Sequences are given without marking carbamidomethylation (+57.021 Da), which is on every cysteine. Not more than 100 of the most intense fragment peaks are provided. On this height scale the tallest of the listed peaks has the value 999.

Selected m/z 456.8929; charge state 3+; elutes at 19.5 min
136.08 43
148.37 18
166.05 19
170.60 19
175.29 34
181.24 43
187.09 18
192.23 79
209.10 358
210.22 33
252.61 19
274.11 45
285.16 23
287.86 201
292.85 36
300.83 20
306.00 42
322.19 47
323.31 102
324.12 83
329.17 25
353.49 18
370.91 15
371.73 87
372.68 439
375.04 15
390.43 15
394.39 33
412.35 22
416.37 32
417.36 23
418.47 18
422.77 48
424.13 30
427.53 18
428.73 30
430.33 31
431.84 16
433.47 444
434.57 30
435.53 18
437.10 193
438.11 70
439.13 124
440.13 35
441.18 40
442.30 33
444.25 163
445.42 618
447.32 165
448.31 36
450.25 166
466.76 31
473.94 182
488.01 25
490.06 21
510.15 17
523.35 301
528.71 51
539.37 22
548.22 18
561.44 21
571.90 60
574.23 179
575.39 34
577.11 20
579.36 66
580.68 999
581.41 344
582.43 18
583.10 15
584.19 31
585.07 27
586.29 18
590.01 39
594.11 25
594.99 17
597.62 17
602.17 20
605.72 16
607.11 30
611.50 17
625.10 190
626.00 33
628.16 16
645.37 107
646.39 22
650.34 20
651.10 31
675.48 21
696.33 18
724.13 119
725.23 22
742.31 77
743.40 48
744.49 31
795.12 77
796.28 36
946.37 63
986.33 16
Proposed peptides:
1. AHDVSDVAHYVR (99%)
Formula: C59H89N19O19 | Monoisotopic mass: 1367.6582 Da | Error: -1.0 ppm | Bond coverage: 10 of 11 | From protein: Glucose-6-phosphate 1-dehydrogenase (zwf, A0A2T5IIY8) | Location: 84-95 | Protein's organism: Trichococcus patagoniensis | Neutral mass: 1367.657 Da
Explained peaks: Imm-Y (136.08) | b2 (209.10) | y2 (274.11) | y4²⁺ (287.86) | b3-H2O (306.00) | y5²⁺ (323.31) | y6²⁺ (372.68) | y7²⁺ (430.33) | y11³⁺ (433.47) | y3 (437.10) | y3+i (438.11) | b9²⁺ (466.76) | y8²⁺ (473.94) | y9²⁺ (523.35) | y4 (574.23) | y4+i (575.39) | y10²⁺ (580.68) | b6 (625.10) | b6+i (626.00) | y5 (645.37) | y5+i (646.39) | b7 (724.13) | b7+i (725.23) | b8 (795.12) | b8+i (796.28) | y8 (946.37)

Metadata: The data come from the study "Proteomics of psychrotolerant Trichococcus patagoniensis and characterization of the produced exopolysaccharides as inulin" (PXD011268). organism=Trichococcus patagoniensis. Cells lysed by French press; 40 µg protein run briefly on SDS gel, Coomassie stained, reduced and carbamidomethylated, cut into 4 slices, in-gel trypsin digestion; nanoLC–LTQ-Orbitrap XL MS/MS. Recorded for this sample: strain: DSM 18806T; material: cells; treatment: growth at 30 °C; extract: French press lysate, in-gel tryptic digest; fraction: gel slice b. Proteins were cut into peptides with trypsin. Dissociation method: CID. MS2 resolution: low (0.5 m/z tolerance).